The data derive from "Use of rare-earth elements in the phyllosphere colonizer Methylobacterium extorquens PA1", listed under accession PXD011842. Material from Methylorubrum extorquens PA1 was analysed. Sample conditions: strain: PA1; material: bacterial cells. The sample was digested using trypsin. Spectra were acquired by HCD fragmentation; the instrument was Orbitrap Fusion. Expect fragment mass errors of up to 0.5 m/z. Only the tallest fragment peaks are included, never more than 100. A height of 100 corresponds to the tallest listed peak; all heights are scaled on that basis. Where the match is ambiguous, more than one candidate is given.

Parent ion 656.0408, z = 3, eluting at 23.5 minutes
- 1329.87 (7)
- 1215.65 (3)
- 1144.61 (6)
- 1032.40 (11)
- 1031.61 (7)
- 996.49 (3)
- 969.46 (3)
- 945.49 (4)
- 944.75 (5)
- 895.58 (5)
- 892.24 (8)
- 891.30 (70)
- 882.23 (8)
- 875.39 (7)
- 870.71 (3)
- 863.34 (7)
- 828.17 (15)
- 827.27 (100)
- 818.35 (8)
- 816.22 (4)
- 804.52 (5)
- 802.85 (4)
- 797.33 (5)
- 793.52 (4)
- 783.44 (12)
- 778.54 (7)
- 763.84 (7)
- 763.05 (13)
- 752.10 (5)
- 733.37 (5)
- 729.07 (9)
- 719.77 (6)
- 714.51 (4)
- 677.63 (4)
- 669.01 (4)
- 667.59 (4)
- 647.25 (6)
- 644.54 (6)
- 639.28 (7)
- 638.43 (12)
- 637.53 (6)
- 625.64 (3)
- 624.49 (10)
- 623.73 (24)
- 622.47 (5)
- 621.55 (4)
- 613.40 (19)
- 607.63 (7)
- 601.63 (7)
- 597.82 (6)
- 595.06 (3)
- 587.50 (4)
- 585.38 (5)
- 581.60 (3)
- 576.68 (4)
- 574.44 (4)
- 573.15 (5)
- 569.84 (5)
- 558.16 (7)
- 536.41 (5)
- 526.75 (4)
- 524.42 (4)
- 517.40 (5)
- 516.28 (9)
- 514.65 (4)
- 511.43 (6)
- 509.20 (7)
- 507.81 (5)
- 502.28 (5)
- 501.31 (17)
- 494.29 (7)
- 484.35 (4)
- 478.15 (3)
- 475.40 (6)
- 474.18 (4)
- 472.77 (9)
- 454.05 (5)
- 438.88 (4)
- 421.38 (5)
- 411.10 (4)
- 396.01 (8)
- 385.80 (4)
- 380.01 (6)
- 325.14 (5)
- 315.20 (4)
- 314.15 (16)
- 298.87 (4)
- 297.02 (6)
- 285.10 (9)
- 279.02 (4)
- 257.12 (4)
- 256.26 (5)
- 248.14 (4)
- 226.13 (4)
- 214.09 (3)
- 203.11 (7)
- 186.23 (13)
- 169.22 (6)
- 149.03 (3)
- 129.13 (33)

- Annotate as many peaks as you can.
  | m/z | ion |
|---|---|
| 501.31 | y4 |
| 472.77 | y8++ |
| 1031.61 | y9 |
| 516.28 | y9++ |
| 1144.61 | y10 |
| 1215.65 | y11 |
| 729.07 | y13++ |
| 778.54 | y14++ |
| 827.27 | y15++ |
| 891.30 | y17++ |
| 186.23 | b2 |
| 314.15 | b4 |
| 638.43 | b7 |
| 129.13 | y1-H2O |
| 285.10 | y2-H2O |
| 818.35 | y15-H2O++ or y15-NH3++ |
| 502.28 | y4 iso1 |

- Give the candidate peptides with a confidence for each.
  GKGAPVQIALSGEEKPTRK - near certain

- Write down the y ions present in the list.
  y4, y8, y9, y10, y11, y13, y14, y15 and y17.

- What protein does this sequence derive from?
  RND efflux transporter, MFP subunit (TK0001_0802, A0A1P8QN76), residues 236 to 254 (other genes whose proteins hold it: 2).

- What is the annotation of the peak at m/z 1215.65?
  You are looking at y11 at m/z 1215.65, which corresponds to the last 11 residues (ALSGEEKPTRK), charge 1+.